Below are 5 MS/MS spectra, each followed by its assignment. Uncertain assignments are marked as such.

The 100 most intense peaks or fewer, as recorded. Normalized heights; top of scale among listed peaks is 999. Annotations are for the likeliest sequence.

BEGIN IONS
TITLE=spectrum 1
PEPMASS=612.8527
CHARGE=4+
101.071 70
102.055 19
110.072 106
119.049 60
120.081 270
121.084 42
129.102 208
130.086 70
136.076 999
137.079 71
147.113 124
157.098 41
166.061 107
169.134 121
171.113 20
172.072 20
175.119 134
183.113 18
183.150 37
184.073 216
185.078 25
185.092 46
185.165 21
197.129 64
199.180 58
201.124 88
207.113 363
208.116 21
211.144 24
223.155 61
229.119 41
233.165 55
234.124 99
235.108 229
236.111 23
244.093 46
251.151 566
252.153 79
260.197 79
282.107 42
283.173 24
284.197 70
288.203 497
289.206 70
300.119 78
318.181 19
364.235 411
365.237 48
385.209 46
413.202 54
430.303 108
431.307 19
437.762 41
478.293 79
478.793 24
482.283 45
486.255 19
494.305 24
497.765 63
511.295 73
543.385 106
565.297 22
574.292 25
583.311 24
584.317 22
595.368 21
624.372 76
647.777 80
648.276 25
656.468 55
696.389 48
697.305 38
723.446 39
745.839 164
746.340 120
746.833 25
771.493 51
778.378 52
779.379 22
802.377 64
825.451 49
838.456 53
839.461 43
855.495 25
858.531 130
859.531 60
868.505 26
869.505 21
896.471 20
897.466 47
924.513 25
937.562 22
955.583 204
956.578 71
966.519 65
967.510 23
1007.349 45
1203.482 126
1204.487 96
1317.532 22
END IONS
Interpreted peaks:
147.113,y1 +K
260.197,y2 +L
430.303,y4 +GL
543.385,y5 +L
656.468,y6 +L
771.493,y7 +D
858.531,y8 +S
955.583,y9 +P
478.293,y9^2+
251.151,b2 +IH
364.235,b3 +I
437.762,b8^2+
494.305,b9^2+ +I
896.471,b16^2+
129.102,y1-H2O
130.086,y1-NH3
937.562,y9-H2O
223.155,a2
157.098,internal-PS-CO
171.113,internal-LG
183.150,internal-IP-CO
185.092,internal-PS
201.124,internal-DI-CO
211.144,internal-IP
229.119,internal-DI
244.093,internal-DQ
282.107,internal-PSD-H2O
284.197,internal-LLG
300.119,internal-PSD
413.202,internal-PSDL
583.311,internal-PSDLLG
624.372,internal-PGKDII
101.071,Q immonium
110.072,H immonium
136.076,Y immonium
137.079,Y immonium iso1
252.153,b2 iso1
365.237,b3 iso1
431.307,y4 iso1
478.793,y9^2+ iso1
584.317,internal-PSDLLG iso1
859.531,y8 iso1
956.578,y9 iso1
Possible identities:
1) IHIPGKDIIVDQYPSDLLGLLK with an M+1 precursor (prob. 98%)
Measured neutral mass: 2447.382 Da (M+1 peak)

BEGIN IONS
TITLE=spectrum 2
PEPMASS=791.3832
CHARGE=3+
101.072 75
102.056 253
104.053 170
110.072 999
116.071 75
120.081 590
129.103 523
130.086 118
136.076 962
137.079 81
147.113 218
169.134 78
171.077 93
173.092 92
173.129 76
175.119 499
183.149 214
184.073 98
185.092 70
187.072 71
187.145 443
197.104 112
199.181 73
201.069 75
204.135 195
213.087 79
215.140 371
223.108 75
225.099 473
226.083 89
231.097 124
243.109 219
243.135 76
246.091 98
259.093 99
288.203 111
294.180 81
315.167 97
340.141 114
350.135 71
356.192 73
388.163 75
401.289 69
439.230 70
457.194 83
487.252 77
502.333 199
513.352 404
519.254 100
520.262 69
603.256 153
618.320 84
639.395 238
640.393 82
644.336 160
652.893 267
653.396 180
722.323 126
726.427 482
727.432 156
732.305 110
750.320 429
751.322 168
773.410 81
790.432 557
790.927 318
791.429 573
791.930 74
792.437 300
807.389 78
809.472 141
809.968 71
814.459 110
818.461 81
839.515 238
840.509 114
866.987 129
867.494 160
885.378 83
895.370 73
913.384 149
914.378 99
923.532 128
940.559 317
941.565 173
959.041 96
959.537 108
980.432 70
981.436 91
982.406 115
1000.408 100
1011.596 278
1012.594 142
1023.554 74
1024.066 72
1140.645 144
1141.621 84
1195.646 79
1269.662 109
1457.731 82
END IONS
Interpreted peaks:
175.119,y1 +R
288.203,y2 +L
401.289,y3 +I
502.333,y4 +T
639.395,y5 +H
726.427,y6 +S
839.515,y7 +L
940.559,y8 +T
1011.596,y9 +A
1140.645,y10 +E
1269.662,y11 +E
1457.731,y13 +ST
225.099,b2 +HS
388.163,b3 +Y
603.256,b6 +TGG
750.320,b7 +F
913.384,b8 +Y
457.194,b8^2+
1000.408,b9 +S
923.532,y8-NH3
732.305,b7-H2O
895.370,b8-H2O
982.406,b9-H2O
197.104,a2
722.323,a7
173.092,internal-AT
187.145,internal-TL-CO
213.087,internal-TE-H2O
215.140,internal-TL
231.097,internal-TE
259.093,internal-EE
439.230,internal-TLSH
102.056,E immonium
110.072,H immonium
120.081,F immonium
136.076,Y immonium
137.079,Y immonium iso1
640.393,y5 iso1
727.432,y6 iso1
751.322,b7 iso1
941.565,y8 iso1
1012.594,y9 iso1
Possible identities:
1) HSYTGGFYSTEEATLSHTILR with an M+2 precursor (prob. 99%)
Measured neutral mass: 2371.128 Da (M+2 peak)

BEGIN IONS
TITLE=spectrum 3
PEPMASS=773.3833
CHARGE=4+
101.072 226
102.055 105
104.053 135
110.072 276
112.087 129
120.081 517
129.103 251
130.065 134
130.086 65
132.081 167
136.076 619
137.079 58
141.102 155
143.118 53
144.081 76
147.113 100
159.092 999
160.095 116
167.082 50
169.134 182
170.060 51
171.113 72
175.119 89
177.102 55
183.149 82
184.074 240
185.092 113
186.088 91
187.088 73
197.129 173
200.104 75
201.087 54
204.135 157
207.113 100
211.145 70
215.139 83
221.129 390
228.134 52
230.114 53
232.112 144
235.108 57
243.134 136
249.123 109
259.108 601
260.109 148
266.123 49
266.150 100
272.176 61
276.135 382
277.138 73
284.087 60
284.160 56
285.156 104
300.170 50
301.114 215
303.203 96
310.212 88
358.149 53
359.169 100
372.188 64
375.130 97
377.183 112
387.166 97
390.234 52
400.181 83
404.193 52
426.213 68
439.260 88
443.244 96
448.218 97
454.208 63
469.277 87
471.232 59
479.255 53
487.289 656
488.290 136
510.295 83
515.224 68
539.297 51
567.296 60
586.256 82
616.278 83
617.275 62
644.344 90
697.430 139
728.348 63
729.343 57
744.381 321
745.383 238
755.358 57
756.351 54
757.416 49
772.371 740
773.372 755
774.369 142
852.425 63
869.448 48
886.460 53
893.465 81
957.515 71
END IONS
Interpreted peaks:
147.113,y1 +K
204.135,y2 +G
303.203,y3 +V
390.234,y4 +S
487.289,y5 +P
697.430,y7 +PL
249.123,b2 +TF
377.183,b3 +Q
448.218,b4 +A
644.344,b6 +PV
757.416,b7 +L
886.460,b8 +E
957.515,b9 +A
129.103,y1-H2O
130.086,y1-NH3
469.277,y5-H2O
359.169,b3-H2O
869.448,b8-NH3
221.129,a2
266.150,internal-PSV-H2O
284.160,internal-PSV
310.212,internal-PVL
400.181,internal-TSNP
510.295,internal-PVLEA
101.072,Q immonium
102.055,E immonium
104.053,M immonium
110.072,H immonium
120.081,F immonium
136.076,Y immonium
137.079,Y immonium iso1
488.290,y5 iso1
Possible identities:
1) TFQAPVLEAYAMTEAAHQMTSNPLPSVGK with an M+1 precursor (prob. 80%)
2) TFQAPVLEAYAMTEAAHQMTSN(+0.98)PLPSVGK (prob. 5%)
Measured neutral mass: 3089.504 Da (M+1 peak)

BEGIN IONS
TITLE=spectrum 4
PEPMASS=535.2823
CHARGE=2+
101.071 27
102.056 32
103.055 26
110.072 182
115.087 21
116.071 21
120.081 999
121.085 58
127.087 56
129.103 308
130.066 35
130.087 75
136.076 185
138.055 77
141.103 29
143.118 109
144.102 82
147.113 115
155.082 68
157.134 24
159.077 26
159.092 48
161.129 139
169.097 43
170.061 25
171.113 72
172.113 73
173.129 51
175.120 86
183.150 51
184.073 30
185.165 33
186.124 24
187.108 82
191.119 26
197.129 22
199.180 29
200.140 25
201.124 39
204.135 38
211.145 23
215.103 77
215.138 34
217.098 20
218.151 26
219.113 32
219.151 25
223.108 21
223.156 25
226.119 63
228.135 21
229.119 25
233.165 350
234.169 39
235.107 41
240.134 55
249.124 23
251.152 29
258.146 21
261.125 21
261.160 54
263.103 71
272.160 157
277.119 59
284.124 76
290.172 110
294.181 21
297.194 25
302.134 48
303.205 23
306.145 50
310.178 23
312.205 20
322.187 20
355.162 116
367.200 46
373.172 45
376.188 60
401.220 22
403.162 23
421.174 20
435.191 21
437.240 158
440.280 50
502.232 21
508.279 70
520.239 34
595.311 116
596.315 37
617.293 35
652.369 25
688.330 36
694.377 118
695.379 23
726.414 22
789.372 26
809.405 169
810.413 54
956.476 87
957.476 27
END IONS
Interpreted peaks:
147.113,y1 +K
290.172,y2 +E(+14.02)
437.240,y3 +F
508.279,y4 +A
595.311,y5 +S
694.377,y6 +V
809.405,y7 +D
956.476,y8 +F
261.160,b2 +IF
376.188,b3 +D
129.103,y1-H2O
130.087,y1-NH3
272.160,y2-H2O
233.165,a2
159.077,internal-SA
169.097,internal-VS-H2O
187.108,internal-VS
191.119,internal-AF-CO
215.103,internal-DV
219.113,internal-AF
235.107,internal-FD-CO
240.134,internal-VSA-H2O
258.146,internal-VSA
263.103,internal-FD
284.124,internal-DVS-H2O
302.134,internal-DVS
306.145,internal-SAF
373.172,internal-DVSA
120.081,F immonium
121.085,F immonium iso1
234.169,a2 iso1
596.315,y5 iso1
695.379,y6 iso1
810.413,y7 iso1
957.476,y8 iso1
Possible identities:
1) IFDVSAFE(+14.02)K (prob. 85%)
Precursor error: +0.8 ppm | Measured neutral mass: 1068.550 Da

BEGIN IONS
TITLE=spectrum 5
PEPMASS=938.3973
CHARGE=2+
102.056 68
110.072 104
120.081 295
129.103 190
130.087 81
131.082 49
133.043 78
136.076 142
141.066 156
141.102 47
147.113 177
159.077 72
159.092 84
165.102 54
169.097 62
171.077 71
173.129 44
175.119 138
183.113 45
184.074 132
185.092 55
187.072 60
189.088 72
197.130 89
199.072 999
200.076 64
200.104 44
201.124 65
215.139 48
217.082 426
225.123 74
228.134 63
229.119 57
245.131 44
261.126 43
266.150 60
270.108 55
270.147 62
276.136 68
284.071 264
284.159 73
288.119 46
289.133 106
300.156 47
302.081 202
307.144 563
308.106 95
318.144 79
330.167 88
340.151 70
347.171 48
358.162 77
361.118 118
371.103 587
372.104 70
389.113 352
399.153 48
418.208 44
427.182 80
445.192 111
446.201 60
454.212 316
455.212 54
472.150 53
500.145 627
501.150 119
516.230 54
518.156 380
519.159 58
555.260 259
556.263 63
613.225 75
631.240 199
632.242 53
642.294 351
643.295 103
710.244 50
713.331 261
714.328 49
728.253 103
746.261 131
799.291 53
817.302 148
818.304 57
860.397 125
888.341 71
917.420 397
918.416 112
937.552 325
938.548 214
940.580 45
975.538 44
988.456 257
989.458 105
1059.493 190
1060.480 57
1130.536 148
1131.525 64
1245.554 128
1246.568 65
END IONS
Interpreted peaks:
147.113,y1 +K
307.144,y2 +C(+57.02)
454.212,y3 +F
555.260,y4 +T
642.294,y5 +S
713.331,y6 +A
860.397,y7 +F
917.420,y8 +G
988.456,y9 +A
1059.493,y10 +A
1130.536,y11 +A
1245.554,y12 +D
302.081,b3 +C(+39.99)SA
389.113,b4 +S
518.156,b5 +E
631.240,b6 +L
746.261,b7 +D
817.302,b8 +A
888.341,b9 +A
129.103,y1-H2O
130.087,y1-NH3
289.133,y2-H2O
284.071,b3-H2O
371.103,b4-H2O
500.145,b5-H2O
613.225,b6-H2O
728.253,b7-H2O
799.291,b8-H2O
361.118,a4
131.082,internal-SA-CO
141.066,internal-SA-H2O
159.077,internal-SA
171.077,internal-ST-H2O
187.072,internal-DA
189.088,internal-ST
199.072,internal-SE-H2O
200.104,internal-AAG
201.124,internal-LD-CO
217.082,internal-SE
229.119,internal-LD
270.108,internal-ASE-H2O
276.136,internal-AGF
288.119,internal-ASE
300.156,internal-LDA
308.106,internal-FC(+57.02)
330.167,internal-SEL
340.151,internal-ELD-H2O
347.171,internal-AAGF
358.162,internal-ELD
445.192,internal-SELD
102.056,E immonium
120.081,F immonium
133.043,C(cam) immonium
200.076,internal-SE-H2O iso1
372.104,b4-H2O iso1
455.212,y3 iso1
501.150,b5-H2O iso1
519.159,b5 iso1
556.263,y4 iso1
632.242,b6 iso1
643.295,y5 iso1
714.328,y6 iso1
818.304,b8 iso1
918.416,y8 iso1
989.458,y9 iso1
1246.568,y12 iso1
Possible identities:
1) C(+39.99)SASELDAAAGFASTFC(+57.02)K (prob. 70%)
Measured neutral mass: 1874.780 Da

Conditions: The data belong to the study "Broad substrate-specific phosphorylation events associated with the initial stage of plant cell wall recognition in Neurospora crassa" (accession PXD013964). Sample from Neurospora crassa. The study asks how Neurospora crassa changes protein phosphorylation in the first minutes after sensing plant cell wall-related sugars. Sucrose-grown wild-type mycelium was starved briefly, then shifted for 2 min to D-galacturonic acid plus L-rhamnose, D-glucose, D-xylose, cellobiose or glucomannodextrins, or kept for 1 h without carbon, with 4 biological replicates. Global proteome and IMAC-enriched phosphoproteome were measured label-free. Proteolysis: trypsin. Measurements were performed with Q Exactive as the instrument.